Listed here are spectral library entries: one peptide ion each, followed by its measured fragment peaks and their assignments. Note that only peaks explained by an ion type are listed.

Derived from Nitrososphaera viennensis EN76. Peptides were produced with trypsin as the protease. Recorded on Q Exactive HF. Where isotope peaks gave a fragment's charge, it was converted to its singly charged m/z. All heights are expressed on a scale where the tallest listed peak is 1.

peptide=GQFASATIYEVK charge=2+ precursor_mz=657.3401
186.09	1.000 b2
910.49	0.515 y8
1128.59	0.464 y10
169.06	0.372 b2-NH3
981.52	0.364 y9
333.16	0.271 b3
538.29	0.266 y4
120.08	0.237 Imm-F
823.45	0.174 y7
752.42	0.172 y6
246.18	0.132 y2
136.08	0.122 Imm-Y
191.12	0.105 internal FA-CO
147.11	0.101 y1
129.10	0.092 y1-H2O
219.11	0.087 internal FA
651.37	0.078 y5
375.22	0.072 y3
130.09	0.058 y1-NH3
357.21	0.057 y3-H2O
316.13	0.052 b3-NH3
293.11	0.049 internal YE
963.51	0.047 y9-H2O
260.12	0.038 internal SAT
404.19	0.037 b4
158.09	0.037 a2
373.21	0.035 internal SATI
892.48	0.033 y8-H2O
392.18	0.031 internal YEV
507.25	0.028 internal TIYE
387.17	0.028 b4-NH3
101.07	0.027 Imm-Q
Confidence: secure, 99%

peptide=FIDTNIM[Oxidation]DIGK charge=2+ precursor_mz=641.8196
233.16	1.000 a2
120.08	0.785 Imm-F
1022.48	0.424 y9
958.48	0.336 y9-CH4SO
579.28	0.167 y5
204.13	0.143 y2
261.16	0.131 b2
129.10	0.116 y1-H2O
432.24	0.108 y4
444.21	0.095 internal IDTN
907.45	0.093 y8
317.22	0.090 y3
147.11	0.085 y1
376.19	0.061 b3
806.40	0.058 y7
229.12	0.057 internal ID
843.45	0.055 y8-CH4SO
692.36	0.055 y6
201.12	0.053 internal ID-CO
515.28	0.052 y5-CH4SO
331.12	0.050 internal DTN
130.09	0.048 y1-NH3
628.37	0.044 y6-CH4SO
358.17	0.033 b3-H2O
1005.46	0.033 y9-NH3
Confidence: secure, 99%